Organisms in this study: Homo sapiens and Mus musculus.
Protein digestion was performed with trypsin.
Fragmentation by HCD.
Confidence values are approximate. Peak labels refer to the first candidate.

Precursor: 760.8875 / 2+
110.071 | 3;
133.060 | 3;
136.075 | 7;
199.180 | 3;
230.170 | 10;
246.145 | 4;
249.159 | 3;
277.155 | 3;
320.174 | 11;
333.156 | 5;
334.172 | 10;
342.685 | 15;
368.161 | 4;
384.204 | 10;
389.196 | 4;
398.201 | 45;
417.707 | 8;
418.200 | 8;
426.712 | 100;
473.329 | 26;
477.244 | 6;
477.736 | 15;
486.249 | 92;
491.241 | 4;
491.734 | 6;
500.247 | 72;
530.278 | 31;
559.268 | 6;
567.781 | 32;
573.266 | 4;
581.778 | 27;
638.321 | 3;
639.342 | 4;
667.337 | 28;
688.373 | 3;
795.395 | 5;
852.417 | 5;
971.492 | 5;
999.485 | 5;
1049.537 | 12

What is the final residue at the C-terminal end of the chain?
Asparagine (N).

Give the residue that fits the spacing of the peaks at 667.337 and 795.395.
The gap comes to 128.058. The residue that fits is glutamine (Q), residue mass 128.059.

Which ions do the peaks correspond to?
133.060 is y1 | 246.145 is y2 | 530.278 is b3 | 667.337 is b4 | 795.395 is b5 | 398.201 is b5²⁺ | 852.417 is b6 | 426.712 is b6²⁺ | 999.485 is b7 | 500.247 is b7²⁺ | 581.778 is b8²⁺ | 638.321 is b9²⁺ | 389.196 is b5-H2O²⁺ | 417.707 is b6-H2O²⁺ | 418.200 is b6-NH3²⁺ | 491.241 is b7-H2O²⁺ | 491.734 is b7-NH3²⁺ | 573.266 is b8-NH3²⁺ | 639.342 is a4 | 971.492 is a7 | 249.159 is internal YL-CO | 277.155 is internal YL | 333.156 is internal QGF | 368.161 is internal GFY | 110.071 is imm H | 136.075 is imm Y | 230.170 is whole tag

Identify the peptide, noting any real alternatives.
1. [TMT6plex]-ANDHQGFYLLN (very strong, 99%)